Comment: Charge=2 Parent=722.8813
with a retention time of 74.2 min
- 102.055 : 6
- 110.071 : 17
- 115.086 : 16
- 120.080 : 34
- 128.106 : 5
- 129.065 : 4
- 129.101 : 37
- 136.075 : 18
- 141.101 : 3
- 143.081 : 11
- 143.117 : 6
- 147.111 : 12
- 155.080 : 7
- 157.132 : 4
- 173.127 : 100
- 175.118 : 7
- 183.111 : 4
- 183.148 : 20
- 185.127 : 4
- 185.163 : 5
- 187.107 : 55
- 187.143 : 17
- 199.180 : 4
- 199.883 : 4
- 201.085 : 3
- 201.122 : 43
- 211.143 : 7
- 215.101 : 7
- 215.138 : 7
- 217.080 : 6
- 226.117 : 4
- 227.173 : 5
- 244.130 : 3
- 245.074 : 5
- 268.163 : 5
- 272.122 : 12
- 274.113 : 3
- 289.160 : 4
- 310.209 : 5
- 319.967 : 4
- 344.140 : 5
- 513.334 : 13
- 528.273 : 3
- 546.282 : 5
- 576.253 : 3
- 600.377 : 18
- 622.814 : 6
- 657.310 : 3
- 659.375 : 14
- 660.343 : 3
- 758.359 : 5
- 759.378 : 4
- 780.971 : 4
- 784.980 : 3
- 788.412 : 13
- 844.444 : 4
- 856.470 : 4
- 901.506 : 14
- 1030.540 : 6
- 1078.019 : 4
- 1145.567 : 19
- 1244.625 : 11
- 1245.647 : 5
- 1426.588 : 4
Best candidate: SIVDEIEERLNK 99%
Formula: C61H105N17O23 | Share of listed intensity explained: 42% | Bonds covered: 7 of 11 | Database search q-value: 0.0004 | Residues whose order the peaks leave open: S1-I2, E8-N11
Explained peaks:
- 102.055 : 6 (Imm-E)
- 110.071 : 17 (unknown)
- 115.086 : 16 (unknown)
- 120.080 : 34 (unknown)
- 128.106 : 5 (unknown)
- 129.065 : 4 (unknown)
- 129.101 : 37 (y1-H2O)
- 136.075 : 18 (unknown)
- 141.101 : 3 (unknown)
- 143.081 : 11 (unknown)
- 143.117 : 6 (unknown)
- 147.111 : 12 (y1)
- 155.080 : 7 (unknown)
- 157.132 : 4 (unknown)
- 173.127 : 100 (a2)
- 175.118 : 7 (unknown)
- 183.111 : 4 (b2-H2O)
- 183.148 : 20 (unknown)
- 185.127 : 4 (unknown)
- 185.163 : 5 (unknown)
- 187.107 : 55 (unknown)
- 187.143 : 17 (unknown)
- 199.180 : 4 (unknown)
- 199.883 : 4 (unknown)
- 201.085 : 3 (unknown)
- 201.122 : 43 (b2)
- 211.143 : 7 (unknown)
- 215.101 : 7 (unknown)
- 215.138 : 7 (unknown)
- 217.080 : 6 (unknown)
- 226.117 : 4 (unknown)
- 227.173 : 5 (unknown)
- 244.130 : 3 (y2-NH3)
- 245.074 : 5 (unknown)
- 268.163 : 5 (unknown)
- 272.122 : 12 (unknown)
- 274.113 : 3 (unknown)
- 289.160 : 4 (unknown)
- 310.209 : 5 (unknown)
- 319.967 : 4 (unknown)
- 344.140 : 5 (int(VDE))
- 513.334 : 13 (unknown)
- 528.273 : 3 (int(IEER))
- 546.282 : 5 (unknown)
- 576.253 : 3 (unknown)
- 600.377 : 18 (unknown)
- 622.814 : 6 (y10++)
- 657.310 : 3 (unknown)
- 659.375 : 14 (y5)
- 660.343 : 3 (unknown)
- 758.359 : 5 (unknown)
- 759.378 : 4 (unknown)
- 780.971 : 4 (unknown)
- 784.980 : 3 (unknown)
- 788.412 : 13 (y6)
- 844.444 : 4 (unknown)
- 856.470 : 4 (unknown)
- 901.506 : 14 (y7)
- 1030.540 : 6 (y8)
- 1078.019 : 4 (unknown)
- 1145.567 : 19 (y9)
- 1244.625 : 11 (y10)
- 1245.647 : 5 (unknown)
- 1426.588 : 4 (unknown)

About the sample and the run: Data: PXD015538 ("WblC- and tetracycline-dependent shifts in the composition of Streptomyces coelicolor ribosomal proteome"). Biological source: Streptomyces coelicolor A3(2). Sample conditions: strain: A3(2); material: 70S ribosome fraction; genotype: wblC deletion mutant; treatment: tetracycline; dose: 0.25 µg/ml; time: 2 h. Protein digestion was performed with trypsin. Spectra from Q Exactive, fragmentation method HCD.